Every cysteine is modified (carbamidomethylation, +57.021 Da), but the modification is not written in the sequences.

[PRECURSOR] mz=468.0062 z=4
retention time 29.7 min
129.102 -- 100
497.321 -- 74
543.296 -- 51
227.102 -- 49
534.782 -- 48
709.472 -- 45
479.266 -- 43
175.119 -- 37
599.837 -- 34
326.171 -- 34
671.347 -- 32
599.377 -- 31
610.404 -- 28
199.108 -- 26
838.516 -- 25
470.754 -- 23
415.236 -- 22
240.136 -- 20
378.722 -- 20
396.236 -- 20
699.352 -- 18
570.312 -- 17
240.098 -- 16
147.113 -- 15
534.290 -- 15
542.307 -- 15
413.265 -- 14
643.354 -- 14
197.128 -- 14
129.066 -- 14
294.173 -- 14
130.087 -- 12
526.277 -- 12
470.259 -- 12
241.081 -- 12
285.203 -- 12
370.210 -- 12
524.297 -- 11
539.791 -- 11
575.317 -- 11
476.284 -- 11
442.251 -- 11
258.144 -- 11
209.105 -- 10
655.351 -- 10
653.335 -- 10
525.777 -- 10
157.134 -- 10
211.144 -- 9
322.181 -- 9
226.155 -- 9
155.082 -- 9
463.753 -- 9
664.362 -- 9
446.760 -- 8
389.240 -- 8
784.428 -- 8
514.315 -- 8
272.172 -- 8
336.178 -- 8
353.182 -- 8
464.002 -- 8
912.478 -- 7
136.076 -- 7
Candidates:
1) RKQEELQQLEQQRR (0.99)
Molecular formula: C76H133N29O26
Monoisotopic mass: 1867.9977 Da
Mass error: -1.0 ppm
Organism: Homo sapiens
Fragment assignments: y1 = 175.12, b2 = 285.20, y4²⁺ = 294.17, b5²⁺ = 336.18, internal LQQ = 370.21, b3-NH3 = 396.24, b3 = 413.27, y6²⁺ = 415.24, y3-NH3 = 442.25, parent-NH3⁴⁺ = 463.75, parent-NH3⁴⁺ 13C = 464.00, y7-H2O²⁺ = 470.26, y7-NH3²⁺ = 470.75, y7²⁺ = 479.27, b4-H2O = 524.30, y8-H2O²⁺ = 534.29, y8-NH3²⁺ = 534.78, b4 = 542.31, y8²⁺ = 543.30, y4-NH3 = 570.31, y9²⁺ = 599.84, a5 = 643.35, b5-H2O = 653.34, y10-H2O²⁺ = 655.35, y10²⁺ = 664.36, b5 = 671.35, y5-NH3 = 699.35, b6 = 784.43

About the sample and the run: organism=Homo sapiens. Recorded for this sample: material: colon mucosa biopsy (sigmoid); clinical group: ulcerative colitis (non-inflamed tissue); method: nanoLC C18, Q Exactive Plus, positive DDA, label-free. Proteins were cut into peptides with trypsin. The fragmentation method was HCD.